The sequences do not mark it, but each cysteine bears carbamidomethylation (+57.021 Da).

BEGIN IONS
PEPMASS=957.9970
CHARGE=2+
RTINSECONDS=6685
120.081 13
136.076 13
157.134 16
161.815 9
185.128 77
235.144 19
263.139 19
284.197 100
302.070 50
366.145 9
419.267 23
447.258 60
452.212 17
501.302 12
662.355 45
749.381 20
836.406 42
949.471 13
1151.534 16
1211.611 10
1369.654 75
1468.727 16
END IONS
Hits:
1. ALVYVGTDFLSSPLW[Trp->Kynurenin]DK	0.85
2. something unlisted	0.15
Modifications: oxidation to kynurenine on W15 | Formula: C90H135N19O27 | Mass error: +1.0 ppm | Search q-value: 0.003 | Residues whose order the peaks leave open: A1-L2, G6-L10, P13-L14, W15-K17
Fragment ions: 284.197 [b3]; 185.128 [b2]; 1369.654 [y12]; 447.258 [b4]; 662.355 [y5]; 836.406 [y7]; 419.267 [a4]; 749.381 [y6]; 235.144 [internal VY-CO]; 263.139 [internal VY]; 452.212 [y3]; 1468.727 [y13]; 157.134 [a2]; 949.471 [p-NH3^2]; 120.081 [F immonium]; 136.076 [Y immonium]

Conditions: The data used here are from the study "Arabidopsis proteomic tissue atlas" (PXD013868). Origin (species): Arabidopsis thaliana. Recorded for this sample: strain: Columbia-0; genotype: wild type. Proteolysis was carried out with trypsin. Spectra were recorded on Q Exactive HF using HCD fragmentation.